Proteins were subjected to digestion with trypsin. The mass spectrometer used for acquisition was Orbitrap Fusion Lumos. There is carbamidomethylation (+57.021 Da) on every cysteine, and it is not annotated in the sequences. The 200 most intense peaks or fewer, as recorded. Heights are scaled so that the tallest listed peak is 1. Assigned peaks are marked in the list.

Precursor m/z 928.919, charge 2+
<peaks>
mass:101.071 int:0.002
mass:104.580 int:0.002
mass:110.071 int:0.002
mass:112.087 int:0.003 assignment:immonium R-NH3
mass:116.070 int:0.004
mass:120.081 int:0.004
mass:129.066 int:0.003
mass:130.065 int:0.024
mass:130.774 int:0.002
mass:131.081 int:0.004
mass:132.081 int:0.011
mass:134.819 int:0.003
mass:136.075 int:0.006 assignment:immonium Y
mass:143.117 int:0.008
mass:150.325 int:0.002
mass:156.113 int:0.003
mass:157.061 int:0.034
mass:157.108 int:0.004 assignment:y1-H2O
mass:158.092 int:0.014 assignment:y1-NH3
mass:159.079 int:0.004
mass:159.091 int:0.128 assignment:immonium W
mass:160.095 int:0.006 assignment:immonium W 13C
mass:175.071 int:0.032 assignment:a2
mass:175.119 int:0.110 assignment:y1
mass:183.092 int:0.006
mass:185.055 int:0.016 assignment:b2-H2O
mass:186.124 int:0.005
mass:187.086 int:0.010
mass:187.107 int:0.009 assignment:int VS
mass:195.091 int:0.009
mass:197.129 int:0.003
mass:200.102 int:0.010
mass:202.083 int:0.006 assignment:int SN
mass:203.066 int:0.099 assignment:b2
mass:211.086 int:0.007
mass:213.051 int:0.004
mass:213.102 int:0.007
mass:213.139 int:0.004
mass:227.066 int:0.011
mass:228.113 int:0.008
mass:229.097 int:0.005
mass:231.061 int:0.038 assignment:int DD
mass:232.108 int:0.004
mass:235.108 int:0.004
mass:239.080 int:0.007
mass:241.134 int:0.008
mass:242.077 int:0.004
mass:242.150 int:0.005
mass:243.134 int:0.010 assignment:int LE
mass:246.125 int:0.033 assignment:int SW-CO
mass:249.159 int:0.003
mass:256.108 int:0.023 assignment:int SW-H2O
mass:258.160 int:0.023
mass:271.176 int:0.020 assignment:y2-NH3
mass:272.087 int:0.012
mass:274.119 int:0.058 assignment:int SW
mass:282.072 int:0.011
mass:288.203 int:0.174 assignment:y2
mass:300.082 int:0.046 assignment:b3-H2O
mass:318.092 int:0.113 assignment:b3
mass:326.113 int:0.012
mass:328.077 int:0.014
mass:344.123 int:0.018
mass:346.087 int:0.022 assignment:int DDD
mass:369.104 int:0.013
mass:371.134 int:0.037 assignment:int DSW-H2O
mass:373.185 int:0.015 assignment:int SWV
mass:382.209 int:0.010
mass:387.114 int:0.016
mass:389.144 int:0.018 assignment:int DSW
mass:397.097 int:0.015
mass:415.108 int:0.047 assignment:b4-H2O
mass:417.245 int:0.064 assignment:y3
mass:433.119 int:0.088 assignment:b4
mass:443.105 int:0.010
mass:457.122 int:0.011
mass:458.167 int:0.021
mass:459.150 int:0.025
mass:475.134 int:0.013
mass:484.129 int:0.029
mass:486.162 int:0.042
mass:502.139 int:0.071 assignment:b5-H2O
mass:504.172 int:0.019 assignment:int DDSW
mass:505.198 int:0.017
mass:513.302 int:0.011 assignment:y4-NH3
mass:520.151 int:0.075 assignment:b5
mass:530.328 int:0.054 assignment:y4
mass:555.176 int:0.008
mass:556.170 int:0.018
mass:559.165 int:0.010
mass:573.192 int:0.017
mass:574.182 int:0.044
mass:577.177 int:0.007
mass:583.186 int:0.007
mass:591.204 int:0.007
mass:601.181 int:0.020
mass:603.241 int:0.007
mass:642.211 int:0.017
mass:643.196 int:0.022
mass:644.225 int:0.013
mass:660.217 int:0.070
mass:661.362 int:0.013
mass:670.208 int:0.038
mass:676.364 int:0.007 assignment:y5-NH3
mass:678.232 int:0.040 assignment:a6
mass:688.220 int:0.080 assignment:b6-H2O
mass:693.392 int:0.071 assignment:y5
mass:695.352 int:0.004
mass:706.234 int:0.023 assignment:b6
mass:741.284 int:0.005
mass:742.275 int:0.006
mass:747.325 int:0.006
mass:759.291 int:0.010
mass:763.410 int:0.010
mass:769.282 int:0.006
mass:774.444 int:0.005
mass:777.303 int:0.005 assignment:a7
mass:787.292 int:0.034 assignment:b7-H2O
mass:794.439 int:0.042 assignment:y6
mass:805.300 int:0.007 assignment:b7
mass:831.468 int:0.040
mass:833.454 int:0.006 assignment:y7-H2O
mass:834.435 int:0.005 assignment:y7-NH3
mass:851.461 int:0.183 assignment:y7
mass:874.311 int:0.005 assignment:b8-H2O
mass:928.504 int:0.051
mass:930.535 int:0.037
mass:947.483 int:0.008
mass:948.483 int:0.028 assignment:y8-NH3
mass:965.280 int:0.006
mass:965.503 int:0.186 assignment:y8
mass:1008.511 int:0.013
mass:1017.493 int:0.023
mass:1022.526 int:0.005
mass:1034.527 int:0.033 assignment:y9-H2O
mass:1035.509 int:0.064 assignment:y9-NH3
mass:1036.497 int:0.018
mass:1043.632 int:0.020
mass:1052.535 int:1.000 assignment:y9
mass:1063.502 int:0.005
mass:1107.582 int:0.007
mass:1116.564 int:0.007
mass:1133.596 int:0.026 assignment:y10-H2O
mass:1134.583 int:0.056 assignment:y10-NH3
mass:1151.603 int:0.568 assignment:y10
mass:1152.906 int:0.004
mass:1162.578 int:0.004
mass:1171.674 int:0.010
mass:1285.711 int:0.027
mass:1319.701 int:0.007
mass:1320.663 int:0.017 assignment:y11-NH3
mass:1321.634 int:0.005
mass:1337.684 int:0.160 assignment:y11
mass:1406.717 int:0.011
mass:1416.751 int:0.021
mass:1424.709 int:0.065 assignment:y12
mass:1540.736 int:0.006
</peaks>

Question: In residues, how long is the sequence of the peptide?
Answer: A total of 16 residues.

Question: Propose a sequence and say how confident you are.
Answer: SDDDSWVSNGTYLELR, 99%